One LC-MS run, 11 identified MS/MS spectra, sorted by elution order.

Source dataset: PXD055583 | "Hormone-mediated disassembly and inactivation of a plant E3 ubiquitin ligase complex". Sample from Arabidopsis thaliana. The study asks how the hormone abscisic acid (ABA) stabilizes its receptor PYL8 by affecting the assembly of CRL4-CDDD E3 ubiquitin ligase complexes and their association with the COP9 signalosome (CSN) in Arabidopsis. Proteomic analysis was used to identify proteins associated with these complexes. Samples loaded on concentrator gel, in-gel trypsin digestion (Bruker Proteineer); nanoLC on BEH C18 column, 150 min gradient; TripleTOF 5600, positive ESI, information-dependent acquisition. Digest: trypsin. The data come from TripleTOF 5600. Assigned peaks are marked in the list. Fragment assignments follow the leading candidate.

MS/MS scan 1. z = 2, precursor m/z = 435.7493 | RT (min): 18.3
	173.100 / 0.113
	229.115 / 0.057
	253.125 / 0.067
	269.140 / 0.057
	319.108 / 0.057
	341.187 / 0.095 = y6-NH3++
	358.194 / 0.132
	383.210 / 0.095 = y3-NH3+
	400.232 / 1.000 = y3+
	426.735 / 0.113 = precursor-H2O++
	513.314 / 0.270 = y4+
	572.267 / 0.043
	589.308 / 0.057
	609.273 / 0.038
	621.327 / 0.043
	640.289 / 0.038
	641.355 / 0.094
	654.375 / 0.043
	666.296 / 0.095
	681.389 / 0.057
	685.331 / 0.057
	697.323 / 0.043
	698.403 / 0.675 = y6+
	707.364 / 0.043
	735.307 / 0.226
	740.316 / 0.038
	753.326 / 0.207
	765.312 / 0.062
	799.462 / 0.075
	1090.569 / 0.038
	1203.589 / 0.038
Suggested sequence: ATGQIPQR
Estimated probability: 0.90
Share of listed intensity explained: 55%

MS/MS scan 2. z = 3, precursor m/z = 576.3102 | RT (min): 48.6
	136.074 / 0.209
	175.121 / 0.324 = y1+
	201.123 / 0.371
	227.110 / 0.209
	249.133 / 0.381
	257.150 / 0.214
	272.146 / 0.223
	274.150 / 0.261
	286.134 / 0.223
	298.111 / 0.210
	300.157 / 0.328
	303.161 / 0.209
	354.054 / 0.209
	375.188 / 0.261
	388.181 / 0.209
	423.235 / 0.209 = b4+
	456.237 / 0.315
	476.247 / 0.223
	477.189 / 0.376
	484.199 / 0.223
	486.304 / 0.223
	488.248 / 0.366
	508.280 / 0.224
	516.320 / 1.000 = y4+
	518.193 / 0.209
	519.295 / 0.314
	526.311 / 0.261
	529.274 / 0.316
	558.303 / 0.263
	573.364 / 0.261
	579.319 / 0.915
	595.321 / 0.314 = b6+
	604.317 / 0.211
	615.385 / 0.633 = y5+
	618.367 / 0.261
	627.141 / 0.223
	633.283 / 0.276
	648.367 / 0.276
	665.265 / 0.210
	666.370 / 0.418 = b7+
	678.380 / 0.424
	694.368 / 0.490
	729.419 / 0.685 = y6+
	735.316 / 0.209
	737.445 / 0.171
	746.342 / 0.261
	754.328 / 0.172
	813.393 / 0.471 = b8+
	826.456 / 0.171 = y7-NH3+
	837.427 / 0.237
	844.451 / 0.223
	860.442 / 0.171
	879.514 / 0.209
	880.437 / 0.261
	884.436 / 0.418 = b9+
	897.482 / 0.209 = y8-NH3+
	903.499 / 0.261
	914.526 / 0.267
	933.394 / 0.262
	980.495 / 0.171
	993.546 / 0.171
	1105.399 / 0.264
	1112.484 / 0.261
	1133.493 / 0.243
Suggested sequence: TALHTAAM[Oxidation]ANNVELVR
Estimated probability: 0.99
Share of listed intensity explained: 25%

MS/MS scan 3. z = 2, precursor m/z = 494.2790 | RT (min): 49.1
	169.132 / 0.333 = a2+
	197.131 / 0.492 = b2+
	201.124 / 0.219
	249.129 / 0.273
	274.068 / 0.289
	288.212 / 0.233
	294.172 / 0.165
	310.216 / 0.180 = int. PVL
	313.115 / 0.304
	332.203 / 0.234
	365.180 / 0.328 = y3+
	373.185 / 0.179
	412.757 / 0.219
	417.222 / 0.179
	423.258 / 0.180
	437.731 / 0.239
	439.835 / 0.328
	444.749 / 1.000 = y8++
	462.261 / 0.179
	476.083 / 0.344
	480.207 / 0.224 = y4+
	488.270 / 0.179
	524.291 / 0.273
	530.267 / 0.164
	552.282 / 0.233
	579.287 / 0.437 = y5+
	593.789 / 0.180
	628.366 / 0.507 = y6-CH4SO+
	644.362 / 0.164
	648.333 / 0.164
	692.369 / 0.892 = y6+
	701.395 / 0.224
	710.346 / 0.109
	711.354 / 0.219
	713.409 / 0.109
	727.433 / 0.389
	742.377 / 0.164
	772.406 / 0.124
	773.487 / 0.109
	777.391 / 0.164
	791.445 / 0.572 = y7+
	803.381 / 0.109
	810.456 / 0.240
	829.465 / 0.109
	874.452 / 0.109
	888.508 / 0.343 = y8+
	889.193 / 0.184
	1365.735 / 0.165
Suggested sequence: VPVLVDAM[Oxidation]K
Estimated probability: 0.99
Share of listed intensity explained: 42%

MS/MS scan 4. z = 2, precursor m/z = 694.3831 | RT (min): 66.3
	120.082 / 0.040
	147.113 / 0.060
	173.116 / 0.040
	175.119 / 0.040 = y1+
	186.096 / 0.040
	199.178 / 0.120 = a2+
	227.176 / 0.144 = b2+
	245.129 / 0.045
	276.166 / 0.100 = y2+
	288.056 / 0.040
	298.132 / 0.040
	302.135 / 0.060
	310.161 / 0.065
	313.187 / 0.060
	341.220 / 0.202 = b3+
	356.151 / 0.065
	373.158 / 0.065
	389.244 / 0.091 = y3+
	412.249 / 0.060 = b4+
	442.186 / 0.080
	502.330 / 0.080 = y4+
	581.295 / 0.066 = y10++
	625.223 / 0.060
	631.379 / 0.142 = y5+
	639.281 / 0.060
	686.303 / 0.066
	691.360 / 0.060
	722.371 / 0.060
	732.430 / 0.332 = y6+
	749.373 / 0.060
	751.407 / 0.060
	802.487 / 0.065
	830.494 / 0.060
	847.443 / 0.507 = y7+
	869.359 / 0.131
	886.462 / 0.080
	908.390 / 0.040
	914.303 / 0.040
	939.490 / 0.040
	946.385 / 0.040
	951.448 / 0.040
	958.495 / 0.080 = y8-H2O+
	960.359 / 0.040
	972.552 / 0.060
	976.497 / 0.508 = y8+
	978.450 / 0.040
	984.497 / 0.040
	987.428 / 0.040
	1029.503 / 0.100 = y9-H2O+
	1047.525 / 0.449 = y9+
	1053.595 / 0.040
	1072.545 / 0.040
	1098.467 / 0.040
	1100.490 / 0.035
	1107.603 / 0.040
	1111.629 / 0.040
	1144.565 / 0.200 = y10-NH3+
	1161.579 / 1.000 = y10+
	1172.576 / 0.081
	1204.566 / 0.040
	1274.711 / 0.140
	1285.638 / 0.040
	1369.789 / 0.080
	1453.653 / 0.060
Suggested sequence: LLNAEDTELITR
Estimated probability: 0.99
Share of listed intensity explained: 62%

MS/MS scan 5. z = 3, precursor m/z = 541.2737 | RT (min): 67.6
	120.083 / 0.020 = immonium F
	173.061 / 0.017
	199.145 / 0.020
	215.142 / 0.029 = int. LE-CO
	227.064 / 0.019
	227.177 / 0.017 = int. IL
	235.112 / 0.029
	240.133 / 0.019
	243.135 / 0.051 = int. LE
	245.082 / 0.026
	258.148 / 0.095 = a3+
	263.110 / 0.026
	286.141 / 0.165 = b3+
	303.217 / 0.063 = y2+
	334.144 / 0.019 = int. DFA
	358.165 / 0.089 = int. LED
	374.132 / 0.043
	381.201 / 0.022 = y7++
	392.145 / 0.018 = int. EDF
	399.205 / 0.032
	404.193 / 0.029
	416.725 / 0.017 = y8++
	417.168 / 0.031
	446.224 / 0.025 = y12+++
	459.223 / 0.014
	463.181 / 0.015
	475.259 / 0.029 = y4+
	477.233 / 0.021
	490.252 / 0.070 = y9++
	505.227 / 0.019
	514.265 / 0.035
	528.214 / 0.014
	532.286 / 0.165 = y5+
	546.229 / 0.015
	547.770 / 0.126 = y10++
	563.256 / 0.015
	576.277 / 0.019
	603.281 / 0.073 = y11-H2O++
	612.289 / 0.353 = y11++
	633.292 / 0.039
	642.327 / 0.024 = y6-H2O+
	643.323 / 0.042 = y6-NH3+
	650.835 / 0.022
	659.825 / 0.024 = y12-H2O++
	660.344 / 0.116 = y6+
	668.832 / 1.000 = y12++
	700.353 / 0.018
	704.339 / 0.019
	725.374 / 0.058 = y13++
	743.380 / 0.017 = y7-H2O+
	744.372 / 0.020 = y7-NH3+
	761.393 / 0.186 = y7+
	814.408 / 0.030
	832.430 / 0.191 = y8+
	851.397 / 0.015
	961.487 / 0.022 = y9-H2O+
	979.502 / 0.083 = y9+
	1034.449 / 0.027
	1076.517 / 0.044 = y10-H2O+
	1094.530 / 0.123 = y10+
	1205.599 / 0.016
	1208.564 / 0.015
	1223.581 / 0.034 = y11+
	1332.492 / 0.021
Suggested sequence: DGILEDFATQGGDRK
Estimated probability: 0.99
Share of listed intensity explained: 84%

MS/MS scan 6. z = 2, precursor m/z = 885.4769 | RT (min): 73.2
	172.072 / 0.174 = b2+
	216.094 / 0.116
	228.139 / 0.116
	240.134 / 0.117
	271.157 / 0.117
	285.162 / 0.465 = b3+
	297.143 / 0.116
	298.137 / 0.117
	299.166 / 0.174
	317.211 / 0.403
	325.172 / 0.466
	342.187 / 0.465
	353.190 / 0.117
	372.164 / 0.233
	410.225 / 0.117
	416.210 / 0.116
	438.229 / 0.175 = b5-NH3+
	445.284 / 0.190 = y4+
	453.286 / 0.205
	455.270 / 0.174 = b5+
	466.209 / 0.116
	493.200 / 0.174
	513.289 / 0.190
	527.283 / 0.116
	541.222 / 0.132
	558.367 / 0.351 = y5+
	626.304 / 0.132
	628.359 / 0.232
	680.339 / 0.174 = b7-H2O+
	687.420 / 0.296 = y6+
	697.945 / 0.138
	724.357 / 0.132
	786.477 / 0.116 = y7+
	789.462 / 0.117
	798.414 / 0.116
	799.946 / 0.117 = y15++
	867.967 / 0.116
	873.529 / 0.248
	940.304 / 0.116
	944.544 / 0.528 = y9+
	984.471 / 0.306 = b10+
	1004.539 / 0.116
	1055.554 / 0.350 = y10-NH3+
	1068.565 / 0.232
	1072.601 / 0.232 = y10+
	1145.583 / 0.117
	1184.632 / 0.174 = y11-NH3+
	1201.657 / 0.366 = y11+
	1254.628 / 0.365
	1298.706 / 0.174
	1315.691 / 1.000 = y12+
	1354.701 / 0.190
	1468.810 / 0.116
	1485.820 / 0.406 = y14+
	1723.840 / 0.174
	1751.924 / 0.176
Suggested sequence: NGIGINEQASVELQGIK
Estimated probability: 0.99
Share of listed intensity explained: 45%

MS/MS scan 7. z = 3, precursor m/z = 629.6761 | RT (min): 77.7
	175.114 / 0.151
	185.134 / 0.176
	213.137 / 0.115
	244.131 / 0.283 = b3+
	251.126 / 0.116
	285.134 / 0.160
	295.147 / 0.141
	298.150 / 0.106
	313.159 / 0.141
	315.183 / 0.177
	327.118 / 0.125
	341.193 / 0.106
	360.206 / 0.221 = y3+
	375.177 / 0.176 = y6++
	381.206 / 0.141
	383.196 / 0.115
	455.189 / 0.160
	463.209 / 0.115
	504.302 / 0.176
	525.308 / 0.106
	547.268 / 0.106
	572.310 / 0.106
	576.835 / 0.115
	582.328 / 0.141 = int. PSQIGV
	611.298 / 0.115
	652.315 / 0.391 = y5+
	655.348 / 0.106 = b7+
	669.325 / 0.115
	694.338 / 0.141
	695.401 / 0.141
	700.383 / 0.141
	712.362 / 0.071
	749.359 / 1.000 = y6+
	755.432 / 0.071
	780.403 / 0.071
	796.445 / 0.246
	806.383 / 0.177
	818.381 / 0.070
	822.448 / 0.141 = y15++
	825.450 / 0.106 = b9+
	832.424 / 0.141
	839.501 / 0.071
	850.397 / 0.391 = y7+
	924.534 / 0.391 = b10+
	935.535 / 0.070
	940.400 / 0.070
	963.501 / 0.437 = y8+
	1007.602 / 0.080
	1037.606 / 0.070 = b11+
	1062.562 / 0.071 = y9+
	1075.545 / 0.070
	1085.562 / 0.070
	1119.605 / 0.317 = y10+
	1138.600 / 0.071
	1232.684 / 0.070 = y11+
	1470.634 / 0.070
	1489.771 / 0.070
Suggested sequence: SGVVPSQIGVITPYEGQR
Estimated probability: 0.90
Share of listed intensity explained: 47%

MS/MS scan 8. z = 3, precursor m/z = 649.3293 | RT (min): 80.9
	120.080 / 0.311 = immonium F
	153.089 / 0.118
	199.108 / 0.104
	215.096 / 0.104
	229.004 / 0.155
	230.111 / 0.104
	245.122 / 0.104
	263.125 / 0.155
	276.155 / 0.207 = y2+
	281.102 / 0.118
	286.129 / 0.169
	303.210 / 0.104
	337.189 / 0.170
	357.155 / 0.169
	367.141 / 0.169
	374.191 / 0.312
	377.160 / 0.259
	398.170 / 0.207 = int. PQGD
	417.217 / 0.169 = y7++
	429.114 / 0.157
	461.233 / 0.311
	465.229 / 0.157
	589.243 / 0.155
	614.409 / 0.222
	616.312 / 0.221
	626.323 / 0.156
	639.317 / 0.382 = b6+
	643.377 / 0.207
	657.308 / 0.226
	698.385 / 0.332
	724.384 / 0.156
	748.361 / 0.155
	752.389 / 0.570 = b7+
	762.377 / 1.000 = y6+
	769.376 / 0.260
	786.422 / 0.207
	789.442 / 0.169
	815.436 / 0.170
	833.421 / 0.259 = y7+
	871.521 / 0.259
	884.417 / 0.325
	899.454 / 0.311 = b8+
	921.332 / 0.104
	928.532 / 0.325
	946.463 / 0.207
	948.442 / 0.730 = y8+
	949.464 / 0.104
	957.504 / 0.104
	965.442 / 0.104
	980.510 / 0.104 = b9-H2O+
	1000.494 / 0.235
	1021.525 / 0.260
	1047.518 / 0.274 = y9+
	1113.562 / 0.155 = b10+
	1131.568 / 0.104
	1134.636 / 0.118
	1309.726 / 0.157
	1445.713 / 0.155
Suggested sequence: LPQGDQLFVDAPEM[Oxidation]IEK
Estimated probability: 0.90
Share of listed intensity explained: 37%

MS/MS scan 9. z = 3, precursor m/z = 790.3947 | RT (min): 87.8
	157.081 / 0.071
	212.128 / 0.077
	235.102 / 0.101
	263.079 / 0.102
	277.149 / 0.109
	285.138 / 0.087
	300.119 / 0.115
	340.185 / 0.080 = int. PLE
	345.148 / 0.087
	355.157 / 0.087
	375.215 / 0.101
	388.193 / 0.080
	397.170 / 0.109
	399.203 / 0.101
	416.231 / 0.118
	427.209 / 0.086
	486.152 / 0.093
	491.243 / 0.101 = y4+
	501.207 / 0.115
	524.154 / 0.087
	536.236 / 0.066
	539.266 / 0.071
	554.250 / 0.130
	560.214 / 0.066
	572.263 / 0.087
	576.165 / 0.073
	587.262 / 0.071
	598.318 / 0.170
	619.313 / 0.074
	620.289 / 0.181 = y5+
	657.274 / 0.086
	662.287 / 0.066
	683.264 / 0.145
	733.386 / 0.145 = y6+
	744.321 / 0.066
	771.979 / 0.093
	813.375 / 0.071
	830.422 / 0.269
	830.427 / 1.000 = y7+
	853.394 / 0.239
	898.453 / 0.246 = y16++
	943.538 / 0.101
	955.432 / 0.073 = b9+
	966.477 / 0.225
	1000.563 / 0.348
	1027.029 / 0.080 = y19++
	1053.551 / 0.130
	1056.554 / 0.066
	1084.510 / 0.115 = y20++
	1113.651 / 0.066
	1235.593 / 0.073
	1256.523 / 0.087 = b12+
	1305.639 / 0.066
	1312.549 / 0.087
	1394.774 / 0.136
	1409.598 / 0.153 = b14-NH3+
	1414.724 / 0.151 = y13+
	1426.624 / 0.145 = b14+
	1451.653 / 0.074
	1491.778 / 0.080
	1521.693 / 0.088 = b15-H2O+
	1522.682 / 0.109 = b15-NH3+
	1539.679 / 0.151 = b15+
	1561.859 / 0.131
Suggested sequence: NSDGSIPHFGDELGLPLEENTK
Estimated probability: 0.90
Share of listed intensity explained: 36%

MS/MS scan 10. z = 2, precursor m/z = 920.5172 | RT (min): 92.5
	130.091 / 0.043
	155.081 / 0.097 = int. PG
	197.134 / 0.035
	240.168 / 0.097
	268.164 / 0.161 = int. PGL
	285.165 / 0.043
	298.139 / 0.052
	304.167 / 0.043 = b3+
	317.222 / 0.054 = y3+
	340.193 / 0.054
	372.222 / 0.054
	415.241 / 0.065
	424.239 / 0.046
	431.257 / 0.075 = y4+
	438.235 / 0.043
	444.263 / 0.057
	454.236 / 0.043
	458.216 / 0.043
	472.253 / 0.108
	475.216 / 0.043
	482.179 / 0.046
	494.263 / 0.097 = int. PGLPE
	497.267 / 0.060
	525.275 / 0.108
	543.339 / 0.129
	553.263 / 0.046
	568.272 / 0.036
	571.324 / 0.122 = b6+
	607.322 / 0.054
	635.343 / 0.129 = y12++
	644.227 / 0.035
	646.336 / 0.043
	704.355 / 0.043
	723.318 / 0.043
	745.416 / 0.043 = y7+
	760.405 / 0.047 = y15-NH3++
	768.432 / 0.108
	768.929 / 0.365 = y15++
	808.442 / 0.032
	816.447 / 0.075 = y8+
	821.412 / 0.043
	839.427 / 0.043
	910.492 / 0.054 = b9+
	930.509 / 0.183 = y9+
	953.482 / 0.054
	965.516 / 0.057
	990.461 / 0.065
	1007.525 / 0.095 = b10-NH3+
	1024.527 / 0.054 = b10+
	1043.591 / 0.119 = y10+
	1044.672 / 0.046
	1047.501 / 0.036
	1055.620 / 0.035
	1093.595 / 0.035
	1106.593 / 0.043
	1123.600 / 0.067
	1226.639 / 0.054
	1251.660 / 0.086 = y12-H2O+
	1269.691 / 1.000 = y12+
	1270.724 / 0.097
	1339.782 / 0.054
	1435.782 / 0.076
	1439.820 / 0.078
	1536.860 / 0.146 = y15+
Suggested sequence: FGVPGLPELNASQVNAVK
Estimated probability: 0.90
Share of listed intensity explained: 55%

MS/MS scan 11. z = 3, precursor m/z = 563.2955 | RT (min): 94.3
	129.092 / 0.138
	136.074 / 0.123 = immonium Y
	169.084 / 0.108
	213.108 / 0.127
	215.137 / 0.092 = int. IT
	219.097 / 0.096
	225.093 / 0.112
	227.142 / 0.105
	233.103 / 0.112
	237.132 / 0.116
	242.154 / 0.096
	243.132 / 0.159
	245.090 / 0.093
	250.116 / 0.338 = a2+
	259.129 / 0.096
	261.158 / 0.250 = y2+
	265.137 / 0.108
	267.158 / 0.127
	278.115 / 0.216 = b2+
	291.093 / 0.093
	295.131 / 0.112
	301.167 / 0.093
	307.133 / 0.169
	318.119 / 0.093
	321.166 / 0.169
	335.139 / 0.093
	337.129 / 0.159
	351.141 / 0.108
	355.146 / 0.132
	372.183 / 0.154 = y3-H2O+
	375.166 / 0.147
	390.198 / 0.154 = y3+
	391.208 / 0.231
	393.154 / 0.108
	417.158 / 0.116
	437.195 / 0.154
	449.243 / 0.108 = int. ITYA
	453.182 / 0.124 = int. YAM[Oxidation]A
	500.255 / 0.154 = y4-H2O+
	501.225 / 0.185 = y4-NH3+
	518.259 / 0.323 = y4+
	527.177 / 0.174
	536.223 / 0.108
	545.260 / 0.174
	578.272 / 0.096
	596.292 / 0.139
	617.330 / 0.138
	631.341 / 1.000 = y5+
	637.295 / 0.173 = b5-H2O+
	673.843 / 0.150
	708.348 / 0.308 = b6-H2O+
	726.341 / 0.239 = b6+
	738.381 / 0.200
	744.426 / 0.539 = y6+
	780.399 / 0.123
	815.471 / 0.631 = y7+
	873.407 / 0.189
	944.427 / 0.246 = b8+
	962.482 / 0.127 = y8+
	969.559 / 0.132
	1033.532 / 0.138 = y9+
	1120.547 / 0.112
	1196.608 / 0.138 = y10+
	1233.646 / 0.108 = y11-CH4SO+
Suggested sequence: NYITYAM[Oxidation]ALLQENK
Estimated probability: 0.99
Share of listed intensity explained: 53%